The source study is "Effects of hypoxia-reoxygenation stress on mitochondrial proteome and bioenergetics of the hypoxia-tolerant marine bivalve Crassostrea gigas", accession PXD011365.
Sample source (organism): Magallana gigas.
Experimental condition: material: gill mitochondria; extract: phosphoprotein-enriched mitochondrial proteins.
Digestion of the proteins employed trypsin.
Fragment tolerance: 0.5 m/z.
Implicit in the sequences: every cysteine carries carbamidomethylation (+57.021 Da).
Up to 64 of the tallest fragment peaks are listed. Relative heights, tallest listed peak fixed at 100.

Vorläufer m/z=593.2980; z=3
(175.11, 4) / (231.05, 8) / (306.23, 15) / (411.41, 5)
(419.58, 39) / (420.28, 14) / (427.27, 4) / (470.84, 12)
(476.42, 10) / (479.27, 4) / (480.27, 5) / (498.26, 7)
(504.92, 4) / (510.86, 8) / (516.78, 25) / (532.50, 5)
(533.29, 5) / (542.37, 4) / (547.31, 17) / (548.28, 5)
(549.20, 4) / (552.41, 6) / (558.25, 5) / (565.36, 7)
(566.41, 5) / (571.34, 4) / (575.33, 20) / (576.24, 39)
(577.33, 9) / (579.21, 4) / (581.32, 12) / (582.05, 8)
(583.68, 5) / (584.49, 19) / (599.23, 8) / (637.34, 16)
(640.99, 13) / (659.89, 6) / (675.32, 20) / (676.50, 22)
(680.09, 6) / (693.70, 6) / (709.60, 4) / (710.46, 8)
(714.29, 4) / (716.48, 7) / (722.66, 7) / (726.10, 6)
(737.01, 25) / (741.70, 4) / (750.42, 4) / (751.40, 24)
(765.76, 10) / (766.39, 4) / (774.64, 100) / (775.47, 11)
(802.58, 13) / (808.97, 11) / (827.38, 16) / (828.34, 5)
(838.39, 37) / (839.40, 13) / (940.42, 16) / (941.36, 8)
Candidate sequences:
#1 DDPVATDLIYQQIMR, near certain
Modified residues: none | Molecular formula: C77H124N20O26S | Theoretical neutral mass: 1776.8716 Da | Bonds covered: 12 of 14 | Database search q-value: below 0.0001 | Order not fixed by the main ion series: Q12-I13
Marked peaks: y1 175.11, y2 306.23, y4 547.31, y5 675.32, y6 838.39, y6^2 419.58, y7^2 476.42, y10^2 640.99, y11^2 676.50, y12^2 726.10, y13^2 774.64, b2 231.05, b4 427.27, b5 498.26, b6 599.23, b7 714.29, b8 827.38, b9 940.42, b9^2 470.84, b10^2 552.41, b13^2 737.01, b14^2 802.58, b5-18 480.27, b6-18 or y9-18^2 581.32, y4 isotope 548.28, b8 isotope 828.34, y6 isotope 839.40, b9 isotope 941.36